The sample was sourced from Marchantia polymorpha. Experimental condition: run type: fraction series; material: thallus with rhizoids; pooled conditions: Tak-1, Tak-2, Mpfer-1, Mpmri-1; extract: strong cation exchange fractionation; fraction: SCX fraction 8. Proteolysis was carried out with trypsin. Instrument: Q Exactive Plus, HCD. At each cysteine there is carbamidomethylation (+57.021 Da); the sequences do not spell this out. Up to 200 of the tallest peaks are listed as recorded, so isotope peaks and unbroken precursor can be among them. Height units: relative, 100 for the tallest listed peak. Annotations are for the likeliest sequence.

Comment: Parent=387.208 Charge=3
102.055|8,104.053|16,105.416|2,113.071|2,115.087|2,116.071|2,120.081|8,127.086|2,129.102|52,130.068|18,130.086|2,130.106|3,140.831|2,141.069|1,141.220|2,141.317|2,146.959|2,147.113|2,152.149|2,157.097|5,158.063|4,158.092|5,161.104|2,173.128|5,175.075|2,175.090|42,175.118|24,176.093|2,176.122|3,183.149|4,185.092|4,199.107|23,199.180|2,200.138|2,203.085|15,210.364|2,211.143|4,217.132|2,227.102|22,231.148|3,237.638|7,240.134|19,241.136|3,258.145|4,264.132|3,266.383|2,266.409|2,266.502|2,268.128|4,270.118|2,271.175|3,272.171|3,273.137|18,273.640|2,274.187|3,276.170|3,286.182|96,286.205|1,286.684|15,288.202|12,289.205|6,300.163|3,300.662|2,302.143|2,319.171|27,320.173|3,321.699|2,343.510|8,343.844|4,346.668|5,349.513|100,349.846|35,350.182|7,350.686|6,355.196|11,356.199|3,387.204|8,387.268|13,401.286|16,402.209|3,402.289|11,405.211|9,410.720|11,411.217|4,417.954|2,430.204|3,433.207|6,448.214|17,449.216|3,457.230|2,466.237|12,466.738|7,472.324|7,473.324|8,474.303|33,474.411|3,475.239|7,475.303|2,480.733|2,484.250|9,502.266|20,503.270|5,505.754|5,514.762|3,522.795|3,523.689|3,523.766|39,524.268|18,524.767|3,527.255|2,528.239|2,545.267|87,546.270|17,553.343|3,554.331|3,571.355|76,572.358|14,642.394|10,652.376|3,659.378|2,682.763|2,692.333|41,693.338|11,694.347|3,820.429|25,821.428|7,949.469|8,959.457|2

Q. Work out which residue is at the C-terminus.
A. Arginine, R.

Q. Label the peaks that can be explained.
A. 175.118 y1, 319.171 y3, 448.214 y4, 545.267 y5, 273.137 y5²⁺, 692.333 y6, 346.668 y6²⁺, 820.429 y7, 410.720 y7²⁺, 949.469 y8, 475.239 y8²⁺, 523.766 y9²⁺, 349.513 y9³⁺, 211.143 b2, 158.092 y1-NH3, 302.143 y3-NH3, 430.204 y4-H2O, 527.255 y5-H2O, 528.239 y5-NH3, 264.132 y5-H2O²⁺, 402.209 y7-NH3²⁺, 466.237 y8-H2O²⁺, 514.762 y9-H2O²⁺, 484.250 b9-H2O²⁺, 183.149 a2, 387.204 prec³⁺, 355.196 internal PEK, 405.211 internal EKF, 502.266 internal PEKF, 102.055 imm. E, 120.081 imm. F, 176.122 y1 isotope, 273.640 y5²⁺ isotope, 320.173 y3 isotope, 349.846 y9³⁺ isotope, 350.182 y9³⁺ 2nd isotope, 356.199 internal PEK isotope, 411.217 y7²⁺ isotope, 449.216 y4 isotope, 466.738 y8-H2O²⁺ isotope, 503.270 internal PEKF isotope, 524.268 y9²⁺ isotope, 524.767 y9²⁺ 2nd isotope, 546.270 y5 isotope, 693.338 y6 isotope, 694.347 y6 2nd isotope, 821.428 y7 isotope

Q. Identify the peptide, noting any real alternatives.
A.
- LPEKFPEGSR	near certain, 99%
Likely co-fragmented peptide: MAPSLVR (2+, m/z 387.22): 203.085 b2, 274.187 y2, 387.268 y3, 474.303 y4, 571.355 y5, 642.394 y6